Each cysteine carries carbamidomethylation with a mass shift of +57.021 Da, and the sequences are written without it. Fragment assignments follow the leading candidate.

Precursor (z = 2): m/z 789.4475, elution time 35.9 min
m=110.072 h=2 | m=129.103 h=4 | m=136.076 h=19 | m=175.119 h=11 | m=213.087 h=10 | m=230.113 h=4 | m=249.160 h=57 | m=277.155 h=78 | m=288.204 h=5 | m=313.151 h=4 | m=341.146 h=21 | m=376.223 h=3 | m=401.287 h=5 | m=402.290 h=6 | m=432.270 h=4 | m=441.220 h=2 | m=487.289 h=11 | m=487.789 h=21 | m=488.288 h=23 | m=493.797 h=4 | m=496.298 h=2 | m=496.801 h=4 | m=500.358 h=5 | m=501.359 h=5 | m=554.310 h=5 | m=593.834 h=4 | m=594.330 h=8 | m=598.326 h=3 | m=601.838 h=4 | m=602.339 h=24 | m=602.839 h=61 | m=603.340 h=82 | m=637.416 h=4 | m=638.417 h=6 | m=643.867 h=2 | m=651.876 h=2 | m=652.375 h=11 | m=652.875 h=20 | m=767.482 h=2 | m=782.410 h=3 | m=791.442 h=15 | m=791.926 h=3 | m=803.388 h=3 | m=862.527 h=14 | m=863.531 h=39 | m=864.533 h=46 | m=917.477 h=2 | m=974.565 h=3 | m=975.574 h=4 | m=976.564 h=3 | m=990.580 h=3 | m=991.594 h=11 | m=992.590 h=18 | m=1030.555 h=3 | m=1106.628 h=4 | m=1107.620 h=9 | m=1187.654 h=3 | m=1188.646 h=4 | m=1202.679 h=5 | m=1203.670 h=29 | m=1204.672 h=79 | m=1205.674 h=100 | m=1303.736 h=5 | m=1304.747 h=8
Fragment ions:
m/z 175.119: y1 +R
m/z 288.204: y2 +L
m/z 401.287: y3 +I
m/z 500.358: y4 +V
m/z 637.416: y5 +H
m/z 862.527: y7 +PQ
m/z 990.580: y8 +Q
m/z 1202.679: y10 +PD
m/z 601.838: y10(2+)
m/z 277.155: b2 +LY
m/z 376.223: b3 +V
m/z 487.289: y8-17(2+)
m/z 249.160: a2
m/z 341.146: internal-PDQ
m/z 110.072: Imm-H
m/z 136.076: Imm-Y
Best candidate: LYVPDQPQHVILR
Posterior probability: 99%
Modified residues: none | Elemental formula: C73H116N20O19 | Error: +5.0 ppm | Measured neutral mass: 1576.880 Da

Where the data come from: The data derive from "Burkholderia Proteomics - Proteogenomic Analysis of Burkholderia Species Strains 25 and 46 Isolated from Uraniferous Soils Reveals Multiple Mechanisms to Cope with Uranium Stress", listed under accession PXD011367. Sample source (organism): Burkholderia sp. H5.7(2011). The sample: strain: SRS-46; genome: SAMN08567954; material: cells; treatment: untreated (no uranium); dose: 0 µM uranium; time: 1 day; medium: 4 M medium with 0.04% yeast extract. Digest: trypsin. The instrument was Q Exactive.